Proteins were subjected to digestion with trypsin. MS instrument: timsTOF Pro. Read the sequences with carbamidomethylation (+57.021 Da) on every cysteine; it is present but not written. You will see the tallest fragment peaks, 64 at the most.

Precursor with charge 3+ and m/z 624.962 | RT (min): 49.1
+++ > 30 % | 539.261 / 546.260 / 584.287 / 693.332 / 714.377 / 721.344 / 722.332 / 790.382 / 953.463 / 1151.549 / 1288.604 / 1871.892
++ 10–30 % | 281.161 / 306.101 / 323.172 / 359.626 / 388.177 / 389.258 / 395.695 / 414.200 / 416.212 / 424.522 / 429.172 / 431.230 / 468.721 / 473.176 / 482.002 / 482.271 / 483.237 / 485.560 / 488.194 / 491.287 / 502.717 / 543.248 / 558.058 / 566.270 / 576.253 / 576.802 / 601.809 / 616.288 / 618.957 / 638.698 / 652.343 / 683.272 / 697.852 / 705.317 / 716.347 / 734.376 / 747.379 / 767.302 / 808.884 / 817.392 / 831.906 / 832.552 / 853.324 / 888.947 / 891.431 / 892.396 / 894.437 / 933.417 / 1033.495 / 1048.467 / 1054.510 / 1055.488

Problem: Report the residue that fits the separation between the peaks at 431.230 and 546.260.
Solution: The distance between the peaks is 115.030, which fits the residue mass of aspartate (D), 115.027.

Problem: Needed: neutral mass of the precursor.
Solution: Subtract 1.00728 from the m/z and multiply the result by 3: 1871.864 Da.

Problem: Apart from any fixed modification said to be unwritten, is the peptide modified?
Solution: Yes. Mods: cyclisation to pyroglutamate on the N-terminus.

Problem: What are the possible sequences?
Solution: [-17.0265]-QQMTLHPYTPFDQQR
How sure: 99%

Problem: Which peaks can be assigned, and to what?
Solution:
395.695,y6(2+)
431.230,y3
483.237,internal MTLH
546.260,y4
618.957,precursor-H2O(3+)
693.332,y5
722.332,b6
790.382,y6
808.884,y13-NH3(2+)
817.392,y13(2+)
891.431,y7
1054.510,y8
1151.549,y9
1288.604,y10

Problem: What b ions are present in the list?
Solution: b6.

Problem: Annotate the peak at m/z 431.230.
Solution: Identity of m/z 431.230: y3 - the last 3 residues (QQR), charge 1+.